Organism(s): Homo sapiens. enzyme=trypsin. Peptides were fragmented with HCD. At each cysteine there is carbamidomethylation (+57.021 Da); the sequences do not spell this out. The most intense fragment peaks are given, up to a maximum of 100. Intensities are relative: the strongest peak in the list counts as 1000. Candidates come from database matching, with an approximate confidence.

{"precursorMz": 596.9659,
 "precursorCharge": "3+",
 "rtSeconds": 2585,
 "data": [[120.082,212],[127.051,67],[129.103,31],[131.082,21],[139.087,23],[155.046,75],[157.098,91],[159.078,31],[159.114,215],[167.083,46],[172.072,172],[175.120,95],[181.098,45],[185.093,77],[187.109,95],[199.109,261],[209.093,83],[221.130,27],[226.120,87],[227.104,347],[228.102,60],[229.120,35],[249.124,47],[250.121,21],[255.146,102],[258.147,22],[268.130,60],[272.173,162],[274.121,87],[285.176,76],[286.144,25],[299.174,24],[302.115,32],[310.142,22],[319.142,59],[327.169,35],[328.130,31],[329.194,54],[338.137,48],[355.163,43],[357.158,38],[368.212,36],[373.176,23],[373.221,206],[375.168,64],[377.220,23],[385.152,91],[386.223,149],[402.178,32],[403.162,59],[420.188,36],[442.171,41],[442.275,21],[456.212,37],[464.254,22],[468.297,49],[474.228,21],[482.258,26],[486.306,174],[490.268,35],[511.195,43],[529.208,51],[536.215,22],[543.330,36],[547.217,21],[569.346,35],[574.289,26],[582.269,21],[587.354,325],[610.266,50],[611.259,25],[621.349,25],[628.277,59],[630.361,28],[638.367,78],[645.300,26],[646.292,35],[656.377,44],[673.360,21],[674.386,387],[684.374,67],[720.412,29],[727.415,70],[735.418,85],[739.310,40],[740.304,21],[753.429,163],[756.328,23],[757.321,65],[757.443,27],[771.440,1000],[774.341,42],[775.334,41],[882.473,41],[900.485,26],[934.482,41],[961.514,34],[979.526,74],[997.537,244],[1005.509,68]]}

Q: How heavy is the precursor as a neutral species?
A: 1787.876 Da [(m/z − 1.00728) × 3].

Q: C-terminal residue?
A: Arginine, i.e. R.

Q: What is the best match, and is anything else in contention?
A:
- GNFTGSVEPEPSTLTPR - 99%

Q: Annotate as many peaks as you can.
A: immonium F 120.082; int TG-CO 131.082; b2-NH3 155.046; int PS-CO 157.098; int TG 159.078; int SV-CO 159.114; int PS-H2O 167.083; b2 172.072; y1 175.120; int TP-H2O 181.098; int PS 185.093; int SV 187.109; int TP 199.109; int EP-H2O 209.093; int FT-CO 221.130; int EP 227.104; int VE 229.120; int FT 249.124; y2-NH3 255.146; y2 272.173; y5-H2O^2 285.176; b3-NH3 302.115; b3 319.142; int GSVE 373.176; y3 373.221; y7-H2O^2 377.220; y7^2 386.223; b4-H2O 402.178; b4-NH3 403.162; b4 420.188; y4-H2O 468.297; y4 486.306; y9-H2O^2 490.268; b6-NH3 547.217; y5-H2O 569.346; y5 587.354; b7-H2O 645.300; b7-NH3 646.292; y6-H2O 656.377; y6 674.386; y7-H2O 753.429; y7 771.440; b8-H2O 774.341; b8-NH3 775.334; y8-H2O 882.473; y8 900.485; y9-H2O 979.526; y9 997.537

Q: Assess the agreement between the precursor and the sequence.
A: By calculation the m/z is 596.9636, which means an error of +3.8 ppm.

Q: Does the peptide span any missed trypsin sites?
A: Missed sites: 0.

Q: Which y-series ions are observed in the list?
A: y1, y2, y3, y4, y5, y6, y7, y8 and y9.